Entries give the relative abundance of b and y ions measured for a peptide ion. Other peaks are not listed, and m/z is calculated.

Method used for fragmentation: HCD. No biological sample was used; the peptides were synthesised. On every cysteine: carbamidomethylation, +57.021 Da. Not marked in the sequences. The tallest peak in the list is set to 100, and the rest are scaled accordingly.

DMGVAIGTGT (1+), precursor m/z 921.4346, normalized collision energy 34
mz=120.07 h=1 ann=y_1
mz=177.09 h=6 ann=y_2
mz=247.07 h=28 ann=b_2
mz=278.13 h=6 ann=y_3
mz=304.10 h=100 ann=b_3
mz=335.16 h=8 ann=y_4
mz=403.16 h=67 ann=b_4
mz=448.24 h=12 ann=y_5
mz=474.20 h=88 ann=b_5
mz=519.28 h=6 ann=y_6
mz=587.29 h=7 ann=b_6
mz=644.31 h=3 ann=b_7
mz=745.35 h=1 ann=b_8

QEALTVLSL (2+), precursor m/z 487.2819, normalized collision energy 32
mz=132.10 h=59 ann=y_1
mz=219.13 h=100 ann=y_2
mz=258.11 h=15 ann=b_2
mz=329.15 h=16 ann=b_3
mz=442.23 h=10 ann=b_4
mz=543.28 h=11 ann=b_5
mz=642.35 h=20 ann=b_6

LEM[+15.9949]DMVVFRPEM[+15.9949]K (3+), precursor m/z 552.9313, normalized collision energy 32
mz=147.11 h=34 ann=y_1
mz=243.13 h=81 ann=b_2
mz=294.15 h=30 ann=y_2
mz=390.17 h=5 ann=b_3
mz=412.21 h=9 ann=y_6^2
mz=461.74 h=35 ann=y_7^2
mz=511.28 h=35 ann=y_8^2
mz=520.24 h=22 ann=y_4
mz=576.80 h=35 ann=y_9^2
mz=634.31 h=68 ann=y_10^2
mz=676.34 h=100 ann=y_5
mz=707.83 h=62 ann=y_11^2
mz=772.35 h=46 ann=y_12^2
mz=823.41 h=60 ann=y_6
mz=922.48 h=97 ann=y_7
mz=1021.55 h=39 ann=y_8
mz=1152.59 h=7 ann=y_9
mz=1267.62 h=15 ann=y_10

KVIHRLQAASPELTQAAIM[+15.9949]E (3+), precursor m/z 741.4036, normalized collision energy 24
mz=148.06 h=11 ann=y_1
mz=295.10 h=96 ann=y_2
mz=408.18 h=24 ann=y_3
mz=473.80 h=2 ann=b_8^2
mz=478.31 h=1 ann=b_4
mz=479.22 h=6 ann=y_4
mz=509.32 h=2 ann=b_9^2
mz=550.25 h=4 ann=y_5
mz=552.84 h=7 ann=b_10^2
mz=665.88 h=9 ann=b_12^2
mz=678.31 h=2 ann=y_6
mz=722.43 h=18 ann=b_13^2
mz=772.95 h=14 ann=b_14^2
mz=779.36 h=2 ann=y_7
mz=836.98 h=20 ann=b_15^2
mz=872.50 h=40 ann=b_16^2
mz=908.02 h=100 ann=b_17^2
mz=964.56 h=70 ann=b_18^2
mz=1017.63 h=2 ann=b_9
mz=1038.08 h=5 ann=b_19^2
mz=1104.66 h=3 ann=b_10

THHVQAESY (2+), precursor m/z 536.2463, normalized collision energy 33
mz=182.08 h=100 ann=y_1
mz=239.11 h=14 ann=b_2
mz=269.11 h=77 ann=y_2
mz=302.15 h=24 ann=b_5^2
mz=337.67 h=22 ann=b_6^2
mz=376.17 h=31 ann=b_3
mz=402.19 h=17 ann=b_7^2
mz=475.24 h=37 ann=b_4
mz=603.30 h=27 ann=b_5
mz=674.34 h=25 ann=b_6
mz=803.38 h=24 ann=b_7
mz=890.41 h=20 ann=b_8

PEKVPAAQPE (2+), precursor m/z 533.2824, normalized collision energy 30
mz=148.06 h=13 ann=y_1
mz=227.10 h=5 ann=b_2
mz=245.11 h=100 ann=y_2
mz=355.20 h=4 ann=b_3
mz=373.17 h=2 ann=y_3
mz=411.23 h=7 ann=b_8^2
mz=454.27 h=11 ann=b_4
mz=515.25 h=2 ann=y_5
mz=612.30 h=5 ann=y_6
mz=693.39 h=4 ann=b_7
mz=821.45 h=31 ann=b_8
mz=839.46 h=2 ann=y_8

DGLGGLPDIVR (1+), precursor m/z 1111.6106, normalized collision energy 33
mz=175.12 h=11 ann=y_1
mz=274.19 h=2 ann=y_2
mz=387.27 h=31 ann=y_3
mz=513.27 h=3 ann=b_6
mz=599.35 h=5 ann=y_5
mz=769.46 h=2 ann=y_7
mz=838.43 h=2 ann=b_9
mz=937.50 h=2 ann=b_10
mz=939.56 h=1 ann=y_9
mz=996.58 h=100 ann=y_10

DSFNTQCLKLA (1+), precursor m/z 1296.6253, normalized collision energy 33
mz=203.07 h=7 ann=b_2
mz=203.14 h=3 ann=y_2
mz=331.23 h=43 ann=y_3
mz=350.13 h=14 ann=b_3
mz=444.32 h=16 ann=y_4
mz=464.18 h=39 ann=b_4
mz=565.23 h=100 ann=b_5
mz=604.35 h=41 ann=y_5
mz=693.28 h=45 ann=b_6
mz=732.41 h=11 ann=y_6
mz=833.45 h=13 ann=y_7
mz=853.31 h=53 ann=b_7
mz=947.50 h=6 ann=y_8
mz=966.40 h=19 ann=b_8
mz=1181.60 h=7 ann=y_10
mz=1207.58 h=62 ann=b_10

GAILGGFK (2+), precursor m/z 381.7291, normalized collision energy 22
mz=129.07 h=17 ann=b_2
mz=147.11 h=4 ann=y_1
mz=242.15 h=39 ann=b_3
mz=261.16 h=1 ann=y_5^2
mz=294.18 h=3 ann=y_2
mz=317.70 h=30 ann=y_6^2
mz=351.20 h=5 ann=y_3
mz=353.22 h=1 ann=y_7^2
mz=355.23 h=4 ann=b_4
mz=408.22 h=76 ann=y_4
mz=521.31 h=100 ann=y_5
mz=634.39 h=49 ann=y_6

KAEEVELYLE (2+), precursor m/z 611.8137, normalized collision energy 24
mz=148.06 h=48 ann=y_1
mz=261.14 h=72 ann=y_2
mz=329.18 h=1 ann=b_3
mz=400.21 h=5 ann=b_7^2
mz=424.21 h=7 ann=y_3
mz=458.22 h=2 ann=b_4
mz=481.75 h=21 ann=b_8^2
mz=537.29 h=2 ann=y_4
mz=538.29 h=8 ann=b_9^2
mz=557.29 h=9 ann=b_5
mz=666.33 h=3 ann=y_5
mz=686.34 h=9 ann=b_6
mz=799.42 h=42 ann=b_7
mz=962.48 h=100 ann=b_8
mz=1075.57 h=32 ann=b_9

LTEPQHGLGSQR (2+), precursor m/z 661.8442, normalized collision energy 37
mz=175.12 h=15 ann=y_1
mz=215.14 h=14 ann=b_2
mz=303.18 h=4 ann=y_2
mz=344.18 h=3 ann=b_3
mz=377.70 h=55 ann=y_7^2
mz=390.21 h=4 ann=y_3
mz=441.73 h=2 ann=y_8^2
mz=447.23 h=32 ann=y_4
mz=490.26 h=53 ann=y_9^2
mz=554.78 h=2 ann=y_10^2
mz=560.32 h=15 ann=y_5
mz=569.29 h=1 ann=b_5
mz=605.30 h=6 ann=y_11^2
mz=617.34 h=100 ann=y_6
mz=706.35 h=1 ann=b_6
mz=754.40 h=87 ann=y_7
mz=763.37 h=2 ann=b_7
mz=882.45 h=19 ann=y_8
mz=979.51 h=82 ann=y_9
mz=1108.55 h=9 ann=y_10
mz=1209.60 h=3 ann=y_11

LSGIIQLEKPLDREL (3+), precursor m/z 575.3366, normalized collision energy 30
mz=201.12 h=60 ann=b_2
mz=258.14 h=20 ann=b_3
mz=371.23 h=10 ann=b_4
mz=371.71 h=4 ann=y_6^2
mz=417.25 h=12 ann=y_3
mz=435.76 h=4 ann=y_7^2
mz=500.28 h=3 ann=y_8^2
mz=532.27 h=3 ann=y_4
mz=556.82 h=7 ann=y_9^2
mz=620.85 h=16 ann=y_10^2
mz=645.36 h=2 ann=y_5
mz=654.38 h=2 ann=b_12^2
mz=677.39 h=46 ann=y_11^2
mz=733.93 h=6 ann=y_12^2
mz=742.41 h=42 ann=y_6
mz=762.44 h=83 ann=y_13^2
mz=796.95 h=7 ann=b_14^2
mz=805.96 h=100 ann=y_14^2
mz=870.50 h=12 ann=y_7
mz=999.55 h=12 ann=y_8
mz=1112.63 h=11 ann=y_9
mz=1240.69 h=5 ann=y_10

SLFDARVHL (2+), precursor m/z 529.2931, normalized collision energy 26
mz=132.10 h=6 ann=y_1
mz=201.12 h=43 ann=b_2
mz=269.16 h=10 ann=y_2
mz=298.19 h=7 ann=y_5^2
mz=348.19 h=3 ann=b_3
mz=368.23 h=1 ann=y_3
mz=429.24 h=59 ann=y_7^2
mz=463.22 h=4 ann=b_4
mz=463.75 h=47 ann=b_8^2
mz=485.78 h=16 ann=y_8^2
mz=524.33 h=5 ann=y_4
mz=595.37 h=27 ann=y_5
mz=690.36 h=4 ann=b_6
mz=710.39 h=46 ann=y_6
mz=789.43 h=21 ann=b_7
mz=857.46 h=100 ann=y_7
mz=926.48 h=6 ann=b_8

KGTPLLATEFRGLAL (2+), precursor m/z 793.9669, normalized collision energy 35
mz=132.10 h=4 ann=y_1
mz=186.12 h=32 ann=b_2
mz=203.14 h=6 ann=y_2
mz=287.17 h=49 ann=b_3
mz=341.22 h=3 ann=b_7^2
mz=384.22 h=2 ann=b_4
mz=497.31 h=8 ann=b_5
mz=529.35 h=5 ann=y_5
mz=607.85 h=3 ann=b_11^2
mz=610.39 h=10 ann=b_6
mz=636.36 h=3 ann=b_12^2
mz=650.88 h=9 ann=y_12^2
mz=676.41 h=37 ann=y_6
mz=681.43 h=5 ann=b_7
mz=692.90 h=9 ann=b_13^2
mz=701.41 h=2 ann=y_13^2
mz=728.42 h=7 ann=b_14^2
mz=782.48 h=1 ann=b_8
mz=805.46 h=15 ann=y_7
mz=906.50 h=51 ann=y_8
mz=911.52 h=4 ann=b_9
mz=977.54 h=100 ann=y_9
mz=1090.63 h=72 ann=y_10
mz=1203.71 h=22 ann=y_11
mz=1300.76 h=82 ann=y_12
mz=1401.81 h=3 ann=y_13
mz=1458.83 h=10 ann=y_14